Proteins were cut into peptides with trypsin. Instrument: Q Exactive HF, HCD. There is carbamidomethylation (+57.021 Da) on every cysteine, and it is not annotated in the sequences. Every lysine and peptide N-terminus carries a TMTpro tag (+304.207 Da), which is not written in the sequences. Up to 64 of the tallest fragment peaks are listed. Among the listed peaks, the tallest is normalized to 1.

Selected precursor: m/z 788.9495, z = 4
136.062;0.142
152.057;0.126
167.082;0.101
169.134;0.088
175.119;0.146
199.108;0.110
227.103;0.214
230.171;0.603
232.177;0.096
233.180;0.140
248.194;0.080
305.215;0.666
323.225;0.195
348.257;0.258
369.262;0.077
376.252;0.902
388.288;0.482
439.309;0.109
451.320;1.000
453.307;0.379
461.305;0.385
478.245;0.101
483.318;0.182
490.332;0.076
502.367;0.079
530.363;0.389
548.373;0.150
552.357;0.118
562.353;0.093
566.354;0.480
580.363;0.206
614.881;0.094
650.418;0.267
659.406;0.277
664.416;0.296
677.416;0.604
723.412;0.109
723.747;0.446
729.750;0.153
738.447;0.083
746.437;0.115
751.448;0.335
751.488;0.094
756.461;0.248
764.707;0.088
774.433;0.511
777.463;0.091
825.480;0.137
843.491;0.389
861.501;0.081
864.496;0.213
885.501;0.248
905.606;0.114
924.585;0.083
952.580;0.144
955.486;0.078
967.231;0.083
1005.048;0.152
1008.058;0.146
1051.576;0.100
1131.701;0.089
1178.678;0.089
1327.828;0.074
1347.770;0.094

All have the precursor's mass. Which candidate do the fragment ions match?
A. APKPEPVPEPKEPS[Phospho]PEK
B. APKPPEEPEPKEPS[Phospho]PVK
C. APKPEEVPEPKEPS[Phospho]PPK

A - APKPEPVPEPKEPS[Phospho]PEK.

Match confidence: 0.99
Ions assigned: 451.320 = y1, 376.252 = b1, 305.215 = intact tag, 677.416 = y3, 566.354 = b5++, 530.363 = PK internal, 843.491 = y5-H3PO4, 453.307 = b3++, 751.448 = y8-H3PO4++, 664.416 = b7++, 659.406 = y3-H2O, 348.257 = a1, 756.461 = PKPE internal, 885.501 = PEPKE internal, 227.103 = PE internal, 864.496 = y10-H3PO4++, 580.363 = y2, 952.580 = PKPEPV internal, 746.437 = y4-H3PO4, 905.606 = b3, 199.108 = PE-CO internal, 614.881 = b6++, 562.353 = y2-H2O, 777.463 = b9++, 1131.701 = b5, 502.367 = PK-CO internal, 1327.828 = b7